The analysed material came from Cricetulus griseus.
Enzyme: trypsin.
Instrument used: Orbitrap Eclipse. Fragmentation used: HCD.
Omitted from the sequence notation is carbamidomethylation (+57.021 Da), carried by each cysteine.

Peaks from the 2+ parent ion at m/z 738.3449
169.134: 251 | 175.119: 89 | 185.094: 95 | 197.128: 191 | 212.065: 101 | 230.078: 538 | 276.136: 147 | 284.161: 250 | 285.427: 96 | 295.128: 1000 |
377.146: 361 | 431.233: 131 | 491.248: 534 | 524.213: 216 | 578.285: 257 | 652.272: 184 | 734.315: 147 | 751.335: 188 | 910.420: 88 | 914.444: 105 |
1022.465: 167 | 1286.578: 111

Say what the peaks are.
y2 295.128
y4 491.248
y5 578.285
b2 230.078
b3 377.146
b4 524.213
b5 652.272
b6 751.335
b2-H2O 212.065
b6-NH3 734.315
internal PV-CO 169.134
internal SP 185.094
internal PV 197.128
internal FQ 276.136
internal SPV 284.161

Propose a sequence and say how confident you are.
DNFFQVFSPVFE
Conf.: 0.99